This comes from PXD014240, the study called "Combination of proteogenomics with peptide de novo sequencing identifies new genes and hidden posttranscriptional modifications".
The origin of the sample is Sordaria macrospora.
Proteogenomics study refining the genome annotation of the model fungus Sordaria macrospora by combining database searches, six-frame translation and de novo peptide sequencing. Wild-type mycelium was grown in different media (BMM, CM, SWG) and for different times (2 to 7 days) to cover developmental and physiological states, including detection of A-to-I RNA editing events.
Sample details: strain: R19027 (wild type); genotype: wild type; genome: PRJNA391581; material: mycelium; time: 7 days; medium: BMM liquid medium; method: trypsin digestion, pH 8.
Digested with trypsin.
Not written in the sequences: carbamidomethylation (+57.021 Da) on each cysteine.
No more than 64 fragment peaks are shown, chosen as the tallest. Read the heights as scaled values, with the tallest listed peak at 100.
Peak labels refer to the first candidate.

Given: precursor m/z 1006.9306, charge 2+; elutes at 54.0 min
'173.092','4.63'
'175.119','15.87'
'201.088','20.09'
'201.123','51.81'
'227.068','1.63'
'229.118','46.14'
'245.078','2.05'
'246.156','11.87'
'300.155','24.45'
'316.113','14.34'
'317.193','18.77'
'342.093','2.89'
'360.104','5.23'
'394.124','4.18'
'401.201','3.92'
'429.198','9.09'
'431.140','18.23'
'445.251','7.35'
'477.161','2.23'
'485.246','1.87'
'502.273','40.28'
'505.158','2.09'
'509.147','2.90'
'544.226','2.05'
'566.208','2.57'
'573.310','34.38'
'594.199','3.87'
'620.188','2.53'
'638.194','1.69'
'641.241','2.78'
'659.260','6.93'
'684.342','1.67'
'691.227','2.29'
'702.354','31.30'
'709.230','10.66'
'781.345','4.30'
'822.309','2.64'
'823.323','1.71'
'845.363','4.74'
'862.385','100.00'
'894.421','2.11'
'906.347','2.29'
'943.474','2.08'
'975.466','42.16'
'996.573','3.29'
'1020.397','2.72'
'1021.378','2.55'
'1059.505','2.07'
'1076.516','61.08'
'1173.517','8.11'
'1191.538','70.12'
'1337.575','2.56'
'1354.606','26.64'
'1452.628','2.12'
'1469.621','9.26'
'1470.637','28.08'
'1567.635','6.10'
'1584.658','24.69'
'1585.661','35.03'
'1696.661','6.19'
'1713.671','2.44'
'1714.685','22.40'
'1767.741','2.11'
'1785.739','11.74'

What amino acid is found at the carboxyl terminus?
Residue: arginine (R).

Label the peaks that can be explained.
173.092 internal AE-28, 175.119 y_1, 201.088 internal AE, 201.123 a_2, 227.068 internal ED-18, 229.118 b_2, 245.078 internal ED, 246.156 y_2, 300.155 b_3, 316.113 internal AED, 317.193 y_3, 342.093 internal EDD-18, 360.104 internal EDD, 394.124 internal DDY, 401.201 a_4, 429.198 b_4, 431.140 internal AEDD, 445.251 y_4, 485.246 y_5-17, 502.273 y_5, 544.226 b_5, 573.310 y_6, 641.241 b_6-18, 684.342 y_7-18, 702.354 y_7, 822.309 b_7, 845.363 y_8-17, 862.385 y_8, 975.466 y_9, 1076.516 y_10, 1191.538 y_11, 1337.575 y_12-17, 1354.606 y_12, 1469.621 y_13, 1567.635 y_14-17, 1584.658 y_14, 1585.661 y_14+i, 1696.661 b_15

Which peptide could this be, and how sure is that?
1. DIAEDDYDTLCEAGQAAR 0.99